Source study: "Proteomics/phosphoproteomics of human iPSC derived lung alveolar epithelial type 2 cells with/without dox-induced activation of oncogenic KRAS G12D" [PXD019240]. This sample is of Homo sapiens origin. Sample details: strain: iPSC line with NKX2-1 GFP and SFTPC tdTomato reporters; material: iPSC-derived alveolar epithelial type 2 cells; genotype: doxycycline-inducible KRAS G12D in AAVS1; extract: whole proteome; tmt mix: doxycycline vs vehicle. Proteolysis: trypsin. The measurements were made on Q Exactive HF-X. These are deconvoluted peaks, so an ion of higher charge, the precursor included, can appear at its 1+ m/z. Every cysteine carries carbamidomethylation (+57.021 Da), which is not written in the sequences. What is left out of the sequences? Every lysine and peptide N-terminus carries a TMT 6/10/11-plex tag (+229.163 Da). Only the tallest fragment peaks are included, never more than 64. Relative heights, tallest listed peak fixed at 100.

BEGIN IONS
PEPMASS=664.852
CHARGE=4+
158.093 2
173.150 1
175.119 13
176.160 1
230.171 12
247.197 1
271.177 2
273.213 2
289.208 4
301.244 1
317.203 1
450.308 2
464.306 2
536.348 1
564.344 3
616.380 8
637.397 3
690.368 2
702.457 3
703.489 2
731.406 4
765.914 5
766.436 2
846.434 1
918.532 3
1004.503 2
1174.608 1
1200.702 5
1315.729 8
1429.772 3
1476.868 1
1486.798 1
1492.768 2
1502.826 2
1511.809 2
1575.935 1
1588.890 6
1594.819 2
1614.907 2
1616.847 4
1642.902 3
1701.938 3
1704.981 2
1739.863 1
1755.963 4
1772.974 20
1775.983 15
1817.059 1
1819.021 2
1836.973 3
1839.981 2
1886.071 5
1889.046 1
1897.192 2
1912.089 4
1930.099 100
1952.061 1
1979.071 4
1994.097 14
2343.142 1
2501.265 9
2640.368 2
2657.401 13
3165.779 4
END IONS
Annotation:
  158.093 y1-NH3+
  175.119 y1+
  230.171 cleaved tag
  702.457 b2+
  918.532 b4+
  1476.868 b7+
  1575.935 b8+
  1704.981 b9+
  1819.021 b10+
Rank 1: KDTDNKSVENCVCIMR, 0.90
Formula: C101[13C]12H193N28[15N]3O35S3
Explained intensity: 11%
Bonds covered: 7 of 15
Organism: Homo sapiens
Residues whose order the peaks leave open: K1-D2, T3-D4, N5-S7, C11-M15